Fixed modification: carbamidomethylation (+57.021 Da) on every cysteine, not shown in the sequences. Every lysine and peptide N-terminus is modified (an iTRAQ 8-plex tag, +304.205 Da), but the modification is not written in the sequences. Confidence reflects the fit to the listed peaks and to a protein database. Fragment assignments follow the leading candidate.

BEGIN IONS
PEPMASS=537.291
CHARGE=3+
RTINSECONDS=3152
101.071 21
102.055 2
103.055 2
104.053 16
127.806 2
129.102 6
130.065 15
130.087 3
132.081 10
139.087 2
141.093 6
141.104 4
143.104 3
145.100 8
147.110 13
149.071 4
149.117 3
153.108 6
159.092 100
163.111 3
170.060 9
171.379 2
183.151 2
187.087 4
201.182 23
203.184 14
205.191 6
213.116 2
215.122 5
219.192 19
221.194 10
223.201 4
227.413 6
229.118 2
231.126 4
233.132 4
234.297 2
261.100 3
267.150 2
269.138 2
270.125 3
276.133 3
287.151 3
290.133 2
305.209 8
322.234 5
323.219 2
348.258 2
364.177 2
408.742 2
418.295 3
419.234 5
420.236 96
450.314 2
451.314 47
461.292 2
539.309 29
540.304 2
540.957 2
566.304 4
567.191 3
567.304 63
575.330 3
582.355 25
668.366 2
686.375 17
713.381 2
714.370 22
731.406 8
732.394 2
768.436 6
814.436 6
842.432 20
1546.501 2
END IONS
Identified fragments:
451.314: y1
582.355: y2
768.436: y3
420.236: b1
567.304: b2
714.370: b3
842.432: b4
539.309: a2
686.375: a3
814.436: a4
276.133: int FQ
101.071: Imm-Q
104.053: Imm-M
159.092: Imm-W
305.209: cleaved tag
Matches:
* DFFQWMK (confident)
Modified residues: only the fixed ones
Elemental formula: C63[13C]14H112N16[15N]2O17S
Theoretical neutral mass: 1608.8584 Da
Backbone bonds with an ion: 6 of 6
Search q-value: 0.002
Observed mass: 1608.851 Da

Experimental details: Species of origin: Capra hircus. Peptides were produced with trypsin as the protease. MS/MS acquired on Q Exactive HF.